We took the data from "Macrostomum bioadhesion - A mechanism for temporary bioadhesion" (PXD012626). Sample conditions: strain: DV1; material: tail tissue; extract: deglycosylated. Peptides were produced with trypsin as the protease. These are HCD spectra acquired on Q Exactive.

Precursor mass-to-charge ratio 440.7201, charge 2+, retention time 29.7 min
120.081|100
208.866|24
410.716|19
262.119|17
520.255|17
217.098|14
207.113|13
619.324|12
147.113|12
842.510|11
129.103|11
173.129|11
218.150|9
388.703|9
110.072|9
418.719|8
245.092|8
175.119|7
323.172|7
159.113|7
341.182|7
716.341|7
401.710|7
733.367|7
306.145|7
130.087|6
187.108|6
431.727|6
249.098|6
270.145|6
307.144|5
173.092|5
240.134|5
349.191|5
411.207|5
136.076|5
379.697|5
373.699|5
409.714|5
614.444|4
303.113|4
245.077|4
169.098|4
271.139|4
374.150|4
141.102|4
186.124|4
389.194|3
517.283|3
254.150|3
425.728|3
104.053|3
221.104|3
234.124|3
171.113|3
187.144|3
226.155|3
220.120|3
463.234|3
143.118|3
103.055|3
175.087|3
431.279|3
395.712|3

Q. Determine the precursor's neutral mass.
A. Take the m/z, subtract 1.00728, multiply what remains by 2, and you get 879.426 Da.

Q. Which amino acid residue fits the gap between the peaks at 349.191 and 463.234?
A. Difference 114.043, in line with asparagine (N) (residue mass 114.043).

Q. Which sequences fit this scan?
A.
1) FNVGNMAK	very strong, 99%

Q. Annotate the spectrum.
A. [(104.053, "imm M"), (120.081, "imm F"), (129.103, "y1-H2O"), (130.087, "y1-NH3"), (147.113, "y1"), (218.150, "y2"), (234.124, "a2"), (245.092, "b2-NH3"), (262.119, "b2"), (271.139, "NVG internal"), (303.113, "GNM internal"), (349.191, "y3"), (374.150, "GNMA internal"), (463.234, "y4"), (520.255, "y5"), (619.324, "y6"), (716.341, "y7-NH3"), (733.367, "y7")]

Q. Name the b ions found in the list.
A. b2.

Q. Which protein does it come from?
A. Delta-1-pyrroline-5-carboxylate dehydrogenase, mitochondrial (A0A1I8ITK9), residues 181 to 188 (other genes whose proteins hold it: 1).